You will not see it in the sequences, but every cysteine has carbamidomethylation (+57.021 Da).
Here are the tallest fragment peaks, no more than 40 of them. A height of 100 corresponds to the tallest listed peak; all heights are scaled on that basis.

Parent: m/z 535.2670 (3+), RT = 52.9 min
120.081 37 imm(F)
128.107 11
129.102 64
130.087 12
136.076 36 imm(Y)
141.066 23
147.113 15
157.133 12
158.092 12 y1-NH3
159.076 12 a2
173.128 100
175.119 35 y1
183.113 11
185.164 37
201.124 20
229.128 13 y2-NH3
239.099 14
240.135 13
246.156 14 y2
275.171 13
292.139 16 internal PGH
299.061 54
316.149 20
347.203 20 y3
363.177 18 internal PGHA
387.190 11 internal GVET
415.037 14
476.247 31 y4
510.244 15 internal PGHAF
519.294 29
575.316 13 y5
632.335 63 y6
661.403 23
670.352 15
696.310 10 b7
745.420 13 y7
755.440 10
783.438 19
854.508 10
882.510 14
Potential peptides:
#1 ADPGHAFYLGVETAR: confident, 99%
Molecular formula: C72H106N20O22 | Precursor mass error: +0.1 ppm | Intensity explained: 40% | Bonds covered: 8 of 14 | Measured neutral mass: 1602.779 Da | Residues whose order the peaks leave open: A1-F7

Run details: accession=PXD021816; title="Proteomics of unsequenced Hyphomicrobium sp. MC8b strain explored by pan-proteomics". The origin of the sample is Hyphomicrobium sp. MC8b. Sample conditions: strain: MC8b; material: cells; medium: mineral minimal medium; time: exponential phase; genome: PRJEB40967. Peptides were generated by digestion with trypsin. MS/MS acquired on Q Exactive HF.